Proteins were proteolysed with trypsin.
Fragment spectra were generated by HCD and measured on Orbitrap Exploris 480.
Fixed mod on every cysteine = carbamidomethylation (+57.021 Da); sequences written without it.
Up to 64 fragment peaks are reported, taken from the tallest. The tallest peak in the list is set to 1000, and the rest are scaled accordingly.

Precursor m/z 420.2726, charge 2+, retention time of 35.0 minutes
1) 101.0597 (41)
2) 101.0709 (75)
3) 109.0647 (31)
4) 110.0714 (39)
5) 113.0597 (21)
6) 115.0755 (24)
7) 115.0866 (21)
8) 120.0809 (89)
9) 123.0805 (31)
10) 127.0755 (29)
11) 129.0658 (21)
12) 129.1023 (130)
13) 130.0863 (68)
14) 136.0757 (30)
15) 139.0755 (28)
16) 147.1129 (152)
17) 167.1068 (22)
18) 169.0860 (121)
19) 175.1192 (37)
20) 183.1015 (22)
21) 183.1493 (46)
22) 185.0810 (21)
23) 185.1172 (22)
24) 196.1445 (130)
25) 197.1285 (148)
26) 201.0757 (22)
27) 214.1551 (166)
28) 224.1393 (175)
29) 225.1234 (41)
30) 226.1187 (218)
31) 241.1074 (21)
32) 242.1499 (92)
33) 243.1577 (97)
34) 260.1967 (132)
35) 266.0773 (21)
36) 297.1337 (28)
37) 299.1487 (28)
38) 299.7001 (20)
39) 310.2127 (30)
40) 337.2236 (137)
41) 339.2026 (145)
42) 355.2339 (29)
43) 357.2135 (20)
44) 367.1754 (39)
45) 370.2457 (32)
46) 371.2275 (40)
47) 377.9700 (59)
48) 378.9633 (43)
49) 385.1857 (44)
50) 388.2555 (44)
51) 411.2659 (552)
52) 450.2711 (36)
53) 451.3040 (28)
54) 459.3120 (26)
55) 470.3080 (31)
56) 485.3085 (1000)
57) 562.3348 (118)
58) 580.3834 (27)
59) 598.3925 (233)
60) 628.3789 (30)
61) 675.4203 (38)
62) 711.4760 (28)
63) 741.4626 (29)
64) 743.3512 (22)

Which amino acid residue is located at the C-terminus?
K (lysine).

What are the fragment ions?
y1 +K 147.1129; y2 +L 260.1967; y3 +Q 388.2555; y4 +P 485.3085; y4²⁺ 243.1577; y5 +I 598.3925; y5²⁺ 299.7001; y6 +L 711.4760; b2 +QL 242.1499; b3 +I 355.2339; y1-H2O 129.1023; y1-NH3 130.0863; y3-H2O 370.2457; y3-NH3 371.2275; b2-H2O 224.1393; b2-NH3 225.1234; b3-H2O 337.2236; b5-H2O 562.3348; b6-H2O 675.4203; a1 101.0709; a2 214.1551; p-H2O²⁺ 411.2659; int(PQ) 226.1187; int(IPQ) 339.2026

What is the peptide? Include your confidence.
{"QLIPQLK": 0.99}